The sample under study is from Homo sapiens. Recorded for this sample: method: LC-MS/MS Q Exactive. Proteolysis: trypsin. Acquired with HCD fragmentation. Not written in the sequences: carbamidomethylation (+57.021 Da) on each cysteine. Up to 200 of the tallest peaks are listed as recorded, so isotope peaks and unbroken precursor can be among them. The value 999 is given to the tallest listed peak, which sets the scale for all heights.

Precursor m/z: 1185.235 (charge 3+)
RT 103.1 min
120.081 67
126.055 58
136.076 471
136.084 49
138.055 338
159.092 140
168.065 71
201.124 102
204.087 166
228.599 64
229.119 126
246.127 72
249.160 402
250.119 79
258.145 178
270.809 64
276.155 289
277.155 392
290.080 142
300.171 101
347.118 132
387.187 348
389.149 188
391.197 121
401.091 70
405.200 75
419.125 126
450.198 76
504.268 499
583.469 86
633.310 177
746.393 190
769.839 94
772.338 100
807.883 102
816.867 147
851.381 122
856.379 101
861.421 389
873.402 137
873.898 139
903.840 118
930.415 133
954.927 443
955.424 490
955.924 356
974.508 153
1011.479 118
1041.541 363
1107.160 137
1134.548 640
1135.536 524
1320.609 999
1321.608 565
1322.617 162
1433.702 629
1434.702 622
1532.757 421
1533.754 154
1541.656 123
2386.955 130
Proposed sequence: YLSDNVHLVCEETANYLVIWCIDLEVEEK
Est. probability: 0.99
Modifications: only the fixed ones
Chemical formula: C158H241N37O52S2
Source protein: Hsp90 co-chaperone Cdc37 (CDC37, Q16543)
Residues: 174-202
Measured neutral mass: 3552.683 Da
Order not fixed by the main ion series: Y1-L2, S3-V9, C10-N15, E28-K29
Peak assignments: 136.08 [Imm-Y]; 159.09 [Imm-W]; 201.12 [int LS]; 229.12 [int ID]; 249.16 [a2]; 258.15 [y2-H2O]; 276.16 [y2]; 277.16 [b2]; 290.08 [int CE]; 300.17 [int IW]; 347.12 [int WC]; 387.19 [y3-H2O]; 389.15 [int VCE]; 391.20 [int NYL]; 405.20 [y3]; 419.13 [int CEE]; 450.20 [int TANY]; 504.27 [y4]; 633.31 [y5]; 746.39 [y6]; 772.34 [b13-NH3++]; 861.42 [y7]; 873.40 [b15++]; 873.90 [b15++ iso1]; 954.93 [b16++]; 955.42 [b16++ iso1]; 955.92 [b16++ iso2]; 974.51 [y8]; 1011.48 [b17++]; 1041.54 [b9]; 1134.55 [y9]; 1320.61 [y10]; 1321.61 [y10 iso1]; 1322.62 [y10 iso2]; 1433.70 [y11]; 1434.70 [y11 iso1]; 1532.76 [y12]; 1533.75 [y12 iso1]